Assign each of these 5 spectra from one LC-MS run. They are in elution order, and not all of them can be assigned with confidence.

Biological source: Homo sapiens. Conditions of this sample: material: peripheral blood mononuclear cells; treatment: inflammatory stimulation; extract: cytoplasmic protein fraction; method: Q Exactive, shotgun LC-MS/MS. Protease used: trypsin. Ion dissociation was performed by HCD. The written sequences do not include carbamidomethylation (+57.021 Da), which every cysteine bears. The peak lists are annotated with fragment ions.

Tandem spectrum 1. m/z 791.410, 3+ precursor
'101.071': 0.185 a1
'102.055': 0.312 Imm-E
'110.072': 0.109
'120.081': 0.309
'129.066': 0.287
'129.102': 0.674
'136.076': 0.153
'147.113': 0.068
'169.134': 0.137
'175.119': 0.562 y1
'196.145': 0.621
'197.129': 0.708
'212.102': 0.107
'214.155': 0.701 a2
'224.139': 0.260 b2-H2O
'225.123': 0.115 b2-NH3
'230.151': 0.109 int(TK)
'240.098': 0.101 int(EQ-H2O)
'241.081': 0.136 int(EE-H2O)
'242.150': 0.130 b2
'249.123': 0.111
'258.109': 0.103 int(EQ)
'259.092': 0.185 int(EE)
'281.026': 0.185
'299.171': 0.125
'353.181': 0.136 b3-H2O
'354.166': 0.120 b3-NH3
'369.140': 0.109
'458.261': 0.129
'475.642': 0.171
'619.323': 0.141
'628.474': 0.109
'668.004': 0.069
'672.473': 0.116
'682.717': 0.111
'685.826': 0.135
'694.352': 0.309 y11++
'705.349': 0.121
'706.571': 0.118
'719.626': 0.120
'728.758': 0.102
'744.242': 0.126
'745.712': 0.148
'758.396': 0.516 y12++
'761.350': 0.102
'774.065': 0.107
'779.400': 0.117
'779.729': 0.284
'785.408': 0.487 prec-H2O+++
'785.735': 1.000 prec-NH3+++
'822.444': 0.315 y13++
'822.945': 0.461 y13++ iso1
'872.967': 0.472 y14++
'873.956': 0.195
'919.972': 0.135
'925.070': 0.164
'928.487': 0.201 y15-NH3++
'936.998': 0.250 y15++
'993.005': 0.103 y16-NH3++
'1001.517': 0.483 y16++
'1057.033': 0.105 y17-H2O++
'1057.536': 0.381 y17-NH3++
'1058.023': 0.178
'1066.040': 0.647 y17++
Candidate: QIEEQTKKAQQELEEQTRR (90%)
Molecular formula: C97H166N32O37
Backbone bonds with an ion: 8 of 18

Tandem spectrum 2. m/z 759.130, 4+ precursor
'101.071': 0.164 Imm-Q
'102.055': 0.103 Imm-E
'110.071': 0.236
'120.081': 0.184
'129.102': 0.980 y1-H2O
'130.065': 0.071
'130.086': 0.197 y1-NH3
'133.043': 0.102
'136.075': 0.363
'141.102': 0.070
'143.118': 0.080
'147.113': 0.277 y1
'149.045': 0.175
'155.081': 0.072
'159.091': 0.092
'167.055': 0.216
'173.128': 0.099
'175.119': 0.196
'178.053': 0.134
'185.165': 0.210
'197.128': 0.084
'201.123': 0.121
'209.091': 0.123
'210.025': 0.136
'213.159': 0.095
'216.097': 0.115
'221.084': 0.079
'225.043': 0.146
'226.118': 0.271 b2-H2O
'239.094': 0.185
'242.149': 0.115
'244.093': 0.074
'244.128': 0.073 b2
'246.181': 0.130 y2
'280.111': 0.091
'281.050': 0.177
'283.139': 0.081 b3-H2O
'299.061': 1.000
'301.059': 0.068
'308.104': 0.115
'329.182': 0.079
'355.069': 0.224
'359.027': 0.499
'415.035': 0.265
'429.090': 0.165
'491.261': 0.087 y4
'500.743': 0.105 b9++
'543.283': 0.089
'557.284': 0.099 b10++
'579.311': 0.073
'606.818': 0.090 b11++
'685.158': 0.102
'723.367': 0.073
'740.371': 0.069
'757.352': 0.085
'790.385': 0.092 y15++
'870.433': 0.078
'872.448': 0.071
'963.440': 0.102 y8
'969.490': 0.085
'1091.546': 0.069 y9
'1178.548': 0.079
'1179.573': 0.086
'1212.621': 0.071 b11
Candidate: DKGTGREQQIVIQ(deam)SSGGLSKDDIENMVK (50%); alternatively DKGTGREQQIVIQSSGGLSKDDIENMVK with an M+1 precursor (35%)
Deamidation and a 13C precursor both add about 1 Da.

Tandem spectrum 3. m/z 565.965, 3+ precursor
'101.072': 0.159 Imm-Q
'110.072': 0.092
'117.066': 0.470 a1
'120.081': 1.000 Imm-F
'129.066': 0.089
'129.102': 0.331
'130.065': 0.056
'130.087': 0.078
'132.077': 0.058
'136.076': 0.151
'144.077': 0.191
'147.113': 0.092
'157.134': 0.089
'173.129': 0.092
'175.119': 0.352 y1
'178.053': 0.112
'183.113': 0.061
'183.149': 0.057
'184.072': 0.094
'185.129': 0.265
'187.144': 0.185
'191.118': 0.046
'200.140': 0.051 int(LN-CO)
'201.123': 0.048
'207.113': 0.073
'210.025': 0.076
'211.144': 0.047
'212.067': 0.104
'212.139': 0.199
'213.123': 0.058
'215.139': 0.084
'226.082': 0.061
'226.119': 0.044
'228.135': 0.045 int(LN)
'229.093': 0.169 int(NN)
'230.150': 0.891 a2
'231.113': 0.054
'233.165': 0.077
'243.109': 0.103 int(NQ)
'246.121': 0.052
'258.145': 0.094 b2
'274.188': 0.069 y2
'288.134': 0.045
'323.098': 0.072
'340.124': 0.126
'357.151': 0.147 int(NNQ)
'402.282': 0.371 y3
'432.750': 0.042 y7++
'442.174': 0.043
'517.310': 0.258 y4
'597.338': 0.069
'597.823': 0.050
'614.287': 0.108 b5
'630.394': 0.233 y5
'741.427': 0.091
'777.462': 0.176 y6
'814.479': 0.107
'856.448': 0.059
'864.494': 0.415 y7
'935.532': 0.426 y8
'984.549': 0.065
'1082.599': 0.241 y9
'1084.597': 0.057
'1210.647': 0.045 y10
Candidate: (carb)-TLNNQFASFIDKVR (99%)
Molecular formula: C75H118N22O23
Backbone bonds with an ion: 11 of 13

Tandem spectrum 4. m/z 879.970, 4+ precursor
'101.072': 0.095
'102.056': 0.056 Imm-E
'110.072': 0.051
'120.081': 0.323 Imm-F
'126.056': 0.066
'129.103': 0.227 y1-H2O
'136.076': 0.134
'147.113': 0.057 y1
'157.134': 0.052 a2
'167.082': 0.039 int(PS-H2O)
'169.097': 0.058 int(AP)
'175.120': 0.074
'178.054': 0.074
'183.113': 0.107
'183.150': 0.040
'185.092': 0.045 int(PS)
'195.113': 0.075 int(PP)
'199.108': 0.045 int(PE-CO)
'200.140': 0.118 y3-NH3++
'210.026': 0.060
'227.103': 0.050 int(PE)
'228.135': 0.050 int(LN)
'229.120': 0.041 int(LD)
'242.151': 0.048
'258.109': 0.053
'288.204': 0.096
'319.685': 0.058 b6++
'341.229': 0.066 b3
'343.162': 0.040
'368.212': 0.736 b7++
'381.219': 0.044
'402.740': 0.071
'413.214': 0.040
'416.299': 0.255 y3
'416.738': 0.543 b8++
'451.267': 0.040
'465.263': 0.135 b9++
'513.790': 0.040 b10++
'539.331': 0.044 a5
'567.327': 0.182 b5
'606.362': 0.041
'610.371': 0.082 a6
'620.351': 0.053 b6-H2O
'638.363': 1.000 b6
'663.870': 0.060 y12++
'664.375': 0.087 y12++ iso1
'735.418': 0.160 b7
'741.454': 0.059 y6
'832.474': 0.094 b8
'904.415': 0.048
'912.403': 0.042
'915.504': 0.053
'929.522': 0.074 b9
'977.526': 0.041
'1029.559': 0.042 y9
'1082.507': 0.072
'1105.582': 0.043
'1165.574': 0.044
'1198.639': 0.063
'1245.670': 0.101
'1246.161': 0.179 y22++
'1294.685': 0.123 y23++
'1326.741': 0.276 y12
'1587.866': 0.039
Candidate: ALRPEAPPPPPPAFSFQ(deam)EFLPSLNSSPLDIRK (75%); alternatively ALRPEAPPPPPPAFSFQEFLPSLNSSPLDIRK with an M+1 precursor (10%)
Deamidation and a 13C precursor both add about 1 Da.

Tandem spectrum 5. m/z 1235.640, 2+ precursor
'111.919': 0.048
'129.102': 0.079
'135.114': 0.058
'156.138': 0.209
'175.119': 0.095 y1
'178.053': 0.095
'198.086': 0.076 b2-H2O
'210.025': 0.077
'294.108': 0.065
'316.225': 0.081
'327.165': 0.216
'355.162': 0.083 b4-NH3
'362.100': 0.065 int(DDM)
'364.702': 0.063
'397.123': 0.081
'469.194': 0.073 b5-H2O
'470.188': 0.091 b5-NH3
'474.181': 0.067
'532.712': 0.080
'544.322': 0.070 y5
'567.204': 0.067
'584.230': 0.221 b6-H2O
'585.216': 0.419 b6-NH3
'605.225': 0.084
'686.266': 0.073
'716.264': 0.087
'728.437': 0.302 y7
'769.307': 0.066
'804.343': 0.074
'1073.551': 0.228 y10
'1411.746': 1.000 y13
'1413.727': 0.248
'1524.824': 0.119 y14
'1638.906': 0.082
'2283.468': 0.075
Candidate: QSGVDDMVLLPQITEDAIAANLR with an M+1 precursor (90%)
Molecular formula: C105H177N29O37S
Backbone bonds with an ion: 6 of 22